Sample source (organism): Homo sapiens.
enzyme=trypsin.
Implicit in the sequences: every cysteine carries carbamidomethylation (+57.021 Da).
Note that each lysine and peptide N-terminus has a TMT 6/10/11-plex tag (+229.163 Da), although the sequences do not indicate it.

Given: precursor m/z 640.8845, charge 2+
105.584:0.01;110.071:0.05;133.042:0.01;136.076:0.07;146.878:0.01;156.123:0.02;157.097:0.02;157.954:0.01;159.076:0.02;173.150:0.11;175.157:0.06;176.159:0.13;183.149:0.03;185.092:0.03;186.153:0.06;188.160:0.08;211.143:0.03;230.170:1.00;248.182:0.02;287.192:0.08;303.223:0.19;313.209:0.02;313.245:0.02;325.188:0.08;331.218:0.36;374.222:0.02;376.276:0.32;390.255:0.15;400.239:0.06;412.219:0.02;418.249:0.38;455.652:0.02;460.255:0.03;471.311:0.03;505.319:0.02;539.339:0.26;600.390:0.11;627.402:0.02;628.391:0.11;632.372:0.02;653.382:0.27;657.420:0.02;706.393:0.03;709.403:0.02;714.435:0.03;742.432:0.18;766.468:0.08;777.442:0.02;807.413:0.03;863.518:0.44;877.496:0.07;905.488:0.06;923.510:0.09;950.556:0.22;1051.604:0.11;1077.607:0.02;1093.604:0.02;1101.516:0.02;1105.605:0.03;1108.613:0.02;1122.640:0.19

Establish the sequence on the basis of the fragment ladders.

The 2+ precursor at m/z 640.8845 corresponds to a neutral mass of 1279.754 Da.

y series | from C-terminus | start H2O + H+ (19.018):
y1 376.276: +357.258 = K(+229.16)
y2 539.339: +163.063 = Y
y3 653.382: +114.043 = N
y4 766.468: +113.086 = L/I
y5 863.518: +97.050 = P
y6 950.556: +87.038 = S
Intact peptide (MH+) less the final y ion: 330.21 = T with the terminal +229.16

The b ions, taken from the N-terminus, build up from a proton (1.007):
b1 331.218: +330.211 = T with the terminal +229.16
b2 418.249: +87.031 = S
b4 628.391: +210.142 = a gap that could be L/I + P
b5 742.432: +114.041 = N
b6 905.488: +163.056 = Y
Between the last b ion and the whole peptide (MH+ - H2O): 357.26 = K(+229.16)

Peptide match TSPLNYK; calc. mass 1279.754 Da. Telling L from I takes more than these masses.

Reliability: 99%
Matched peaks: y1 = 376.276; y2 = 539.339; y3 = 653.382; y4 = 766.468; y5 = 863.518; y6 = 950.556; b1 = 331.218; b2 = 418.249; b4 = 628.391; b5 = 742.432; b6 = 905.488; b2-H2O = 400.239; a1 = 303.223; a2 = 390.255; a4 = 600.390; a5 = 714.435; a6 = 877.496; precursor-NH3++ = 632.372; internal SP-CO = 157.097; internal PL-CO = 183.149; internal SP = 185.092; internal PL = 211.143; internal PLN = 325.188; internal SPLN = 412.219; imm(Y) = 136.076; cleaved tag = 230.170